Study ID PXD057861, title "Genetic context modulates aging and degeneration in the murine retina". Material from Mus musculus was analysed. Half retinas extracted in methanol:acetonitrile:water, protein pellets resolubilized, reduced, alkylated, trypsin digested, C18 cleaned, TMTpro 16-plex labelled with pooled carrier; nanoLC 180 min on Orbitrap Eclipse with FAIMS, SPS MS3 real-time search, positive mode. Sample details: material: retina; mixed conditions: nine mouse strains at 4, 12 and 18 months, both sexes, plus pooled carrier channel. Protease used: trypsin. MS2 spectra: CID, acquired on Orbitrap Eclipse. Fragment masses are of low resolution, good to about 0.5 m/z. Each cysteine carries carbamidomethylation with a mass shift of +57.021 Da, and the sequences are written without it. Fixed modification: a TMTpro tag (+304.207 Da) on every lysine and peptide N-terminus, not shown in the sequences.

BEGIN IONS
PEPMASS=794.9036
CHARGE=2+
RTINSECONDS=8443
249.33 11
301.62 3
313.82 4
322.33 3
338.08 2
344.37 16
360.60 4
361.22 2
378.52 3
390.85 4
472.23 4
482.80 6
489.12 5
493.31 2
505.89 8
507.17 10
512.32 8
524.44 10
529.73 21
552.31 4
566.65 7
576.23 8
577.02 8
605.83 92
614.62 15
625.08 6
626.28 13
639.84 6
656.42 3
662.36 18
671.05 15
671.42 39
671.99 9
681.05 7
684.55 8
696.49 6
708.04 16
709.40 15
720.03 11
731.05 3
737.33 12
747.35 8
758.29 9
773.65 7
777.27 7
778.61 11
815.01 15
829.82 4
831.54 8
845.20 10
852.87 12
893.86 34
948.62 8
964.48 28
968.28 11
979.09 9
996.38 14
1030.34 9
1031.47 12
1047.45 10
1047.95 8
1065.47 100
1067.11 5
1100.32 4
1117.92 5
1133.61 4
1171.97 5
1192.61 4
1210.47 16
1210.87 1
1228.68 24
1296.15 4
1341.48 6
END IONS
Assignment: IASWMATYLND 0.99
Mods: only the fixed ones
Calculated monoisotopic mass: 1587.7928 Da
Cleavages seen: 6 of 10
Cleavage: one end was not made by the enzyme
Order taken from the database: I1-A2, W4-M5, L9-D11
Peak identities: y3 (361.22) | y4 (524.44) | y6 (696.49) | y9 (1100.32) | b3 (576.23) | b6 (964.48) | b7 (1065.47) | b8 (1228.68) | y4-NH3 (507.17) | y8-NH3 (996.38) | b7-H2O (1047.45) | b8-H2O (1210.87)